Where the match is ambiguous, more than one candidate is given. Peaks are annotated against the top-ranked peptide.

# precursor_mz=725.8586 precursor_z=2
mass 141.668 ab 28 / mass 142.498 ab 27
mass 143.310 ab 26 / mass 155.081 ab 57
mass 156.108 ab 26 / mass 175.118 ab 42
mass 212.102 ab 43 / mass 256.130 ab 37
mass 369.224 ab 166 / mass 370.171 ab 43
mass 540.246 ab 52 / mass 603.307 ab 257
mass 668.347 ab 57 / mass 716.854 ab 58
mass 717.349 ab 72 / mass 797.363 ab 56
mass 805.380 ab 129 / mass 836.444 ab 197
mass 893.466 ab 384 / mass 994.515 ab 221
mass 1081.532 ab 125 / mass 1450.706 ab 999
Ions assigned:
175.118 → y1 +R
369.224 → y3 +PP
668.347 → y6 +PMA
836.444 → y8 +PA
893.466 → y9 +G
994.515 → y10 +T
1081.532 → y11 +S
155.081 → b2 +PG
256.130 → b3 +T
370.171 → b4 +N
540.246 → b6-18
716.854 → parent-18^2+
717.349 → parent-17^2+
1450.706 → parent
Peptide call: PGTNSTGPAPMAPPR
Est. probability: 99%
Elemental formula: C61H99N19O20S
Monoisotopic mass: 1449.7034 Da
Precursor mass error: -0.6 ppm
Backbone bonds with an ion: 9 of 14
Taxon: Homo sapiens
Order taken from the database: P1-G2, P8-A9, P10-A12

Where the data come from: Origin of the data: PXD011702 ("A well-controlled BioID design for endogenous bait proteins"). The sample originates from Homo sapiens. Sample conditions: strain: HCT116; material: cells; treatment: doxorubicin and biotin; dose: doxorubicin 1 µM; biotin 50 µM; time: 24 h; medium: McCoy's 5A with dialyzed FBS; extract: streptavidin enrichment of biotinylated proteins. Cleaved with trypsin. Mass spectrometer used: Q Exactive. Fragment peaks have been charge-reduced to 1+ wherever their charge could be determined.